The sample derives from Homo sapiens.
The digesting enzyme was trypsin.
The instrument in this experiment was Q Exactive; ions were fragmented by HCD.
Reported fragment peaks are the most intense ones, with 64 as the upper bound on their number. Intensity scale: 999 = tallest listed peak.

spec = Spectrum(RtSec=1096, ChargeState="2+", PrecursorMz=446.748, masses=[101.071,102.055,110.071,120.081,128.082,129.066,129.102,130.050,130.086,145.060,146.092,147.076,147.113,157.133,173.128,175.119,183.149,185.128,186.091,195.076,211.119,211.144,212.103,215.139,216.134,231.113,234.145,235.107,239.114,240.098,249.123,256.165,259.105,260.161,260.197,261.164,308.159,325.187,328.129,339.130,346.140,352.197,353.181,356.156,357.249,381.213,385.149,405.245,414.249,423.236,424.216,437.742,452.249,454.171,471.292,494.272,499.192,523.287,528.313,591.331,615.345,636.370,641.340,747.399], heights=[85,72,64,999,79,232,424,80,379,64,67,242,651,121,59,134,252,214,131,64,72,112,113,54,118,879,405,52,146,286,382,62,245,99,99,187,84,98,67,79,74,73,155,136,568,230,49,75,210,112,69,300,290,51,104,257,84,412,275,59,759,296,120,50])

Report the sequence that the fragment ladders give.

In neutral form, the 2+ precursor at m/z 446.748 has a mass of 891.481 Da.

In the y series, reading runs from the C-terminus and begins at water plus a proton (19.018):
y1 147.113: +128.095 = K
y2 234.145: +87.032 = S
y3 381.213: +147.068 = F
y4 452.249: +71.036 = A
y5 523.287: +71.038 = A
y6 636.370: +113.083 = L/I
Beyond the last y ion, up to the whole peptide (MH+): 256.12 = maybe Q + Q

Partial sequence: [256.12 Da]LAAFSK. Each L may be isoleucine.

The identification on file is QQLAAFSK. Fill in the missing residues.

- QQ: calculated 256.117, observed 256.12
The whole peptide comes to 891.481 Da, against 891.481 measured.

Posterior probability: 0.99
Peaks accounted for:
147.113: y(1)
234.145: y(2)
381.213: y(3)
452.249: y(4)
523.287: y(5)
636.370: y(6)
129.102: y(1)-H2O
130.086: y(1)-NH3
216.134: y(2)-H2O
747.399: y(7)-NH3
239.114: b(2)-H2O
240.098: b(2)-NH3
352.197: b(3)-H2O
353.181: b(3)-NH3
423.236: b(4)-H2O
424.216: b(4)-NH3
494.272: b(5)-H2O
641.340: b(6)-H2O
101.071: a(1)
437.742: precursor-H2O(2+)
157.133: int LA-CO
185.128: int LA
235.107: int FS
256.165: int LAA
120.081: imm F
Probable second peptide in the scan: EFSGNPIK, 2+, precursor 446.23. Ions: y(2) 260.197, y(3) 357.249, y(4) 471.292, y(5) 528.313, y(6) 615.345